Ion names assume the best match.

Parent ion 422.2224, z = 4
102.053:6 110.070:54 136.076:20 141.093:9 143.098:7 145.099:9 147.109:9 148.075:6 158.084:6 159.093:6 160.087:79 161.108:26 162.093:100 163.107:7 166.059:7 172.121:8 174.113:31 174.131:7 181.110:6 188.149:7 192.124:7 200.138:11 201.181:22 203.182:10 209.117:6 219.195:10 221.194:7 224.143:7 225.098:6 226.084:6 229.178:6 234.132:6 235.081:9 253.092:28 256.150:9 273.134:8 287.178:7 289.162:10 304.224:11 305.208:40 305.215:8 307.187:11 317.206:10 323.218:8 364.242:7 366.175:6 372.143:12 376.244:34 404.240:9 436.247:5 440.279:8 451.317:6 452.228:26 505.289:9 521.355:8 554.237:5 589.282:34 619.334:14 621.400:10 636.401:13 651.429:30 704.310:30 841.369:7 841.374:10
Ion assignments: y3 (289.162); y4 (452.228); y5 (589.282); y6 (704.310); y7 (841.369); b1 (376.244); b2 (505.289); b3 (619.334); internal-LHD (366.175); immonium E (102.053); immonium H (110.070); immonium Y (136.076); cleaved tag (305.215)
Putative peptide: (itraq8)-AENLLHDHYGGR [secure]
Modified residues: an iTRAQ 8-plex tag on the N-terminus; Chemical formula: C66[13C]7H112N23[15N]O22; Precursor error: +1.0 ppm; Cleavages seen: 8 of 11; Source protein: GDP-fucose protein O-fucosyltransferase 2 (Pofut2, Q8VHI3); Protein positions: 220-231; Observed mass: 1684.860 Da; Order not fixed by the main ion series: G10-R12

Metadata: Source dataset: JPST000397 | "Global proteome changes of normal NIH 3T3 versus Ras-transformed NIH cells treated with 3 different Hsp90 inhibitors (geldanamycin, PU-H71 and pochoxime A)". Material from Mus musculus was analysed. Cell pellets after 24 h inhibitor or DMSO treatment; tryptic digestion, iTRAQ 8-plex labelling, peptide fractionation, LC-MS/MS on TripleTOF 5600, quantification with ProteinPilot. The peptides come from proteins digested with trypsin. The mass spectrometer used for acquisition was TripleTOF 5600.